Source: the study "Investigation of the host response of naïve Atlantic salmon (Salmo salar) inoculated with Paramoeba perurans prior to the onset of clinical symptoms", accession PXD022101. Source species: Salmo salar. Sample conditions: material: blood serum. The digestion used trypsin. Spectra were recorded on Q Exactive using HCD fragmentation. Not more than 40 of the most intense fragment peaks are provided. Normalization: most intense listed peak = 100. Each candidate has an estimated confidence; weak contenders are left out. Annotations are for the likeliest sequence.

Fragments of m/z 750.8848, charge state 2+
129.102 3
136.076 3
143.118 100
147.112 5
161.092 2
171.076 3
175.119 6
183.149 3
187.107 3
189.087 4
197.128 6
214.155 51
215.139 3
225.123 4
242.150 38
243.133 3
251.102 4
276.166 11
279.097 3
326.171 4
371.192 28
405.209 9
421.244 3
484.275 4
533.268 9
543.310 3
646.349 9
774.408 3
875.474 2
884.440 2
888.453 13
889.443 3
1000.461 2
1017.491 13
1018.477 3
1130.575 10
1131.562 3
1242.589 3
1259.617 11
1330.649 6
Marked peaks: 175.119 [y1] | 276.166 [y2] | 405.209 [y3] | 533.268 [y4] | 646.349 [y5] | 774.408 [y6] | 888.453 [y7] | 1017.491 [y8] | 1130.575 [y9] | 1259.617 [y10] | 1330.649 [y11] | 242.150 [b2] | 371.192 [b3] | 484.275 [b4] | 1000.461 [y8-NH3] | 1242.589 [y10-NH3] | 143.118 [a1] | 214.155 [a2] | 215.139 [int. EL-CO] | 225.123 [int. EL-H2O] | 243.133 [int. EL]
Candidates:
- [Carbamidomethyl]-IAELENQLQETR	0.85
- other	0.15
Mods: carbamidomethylation on the N-terminus
Mass error: -2.0 ppm
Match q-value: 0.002
Protein: Leucine-rich repeat-containing protein DDB_G0290503 isoform X1 (LOC106569441, A0ABM3CUI0)
Species: Salmo salar
Order taken from the database: none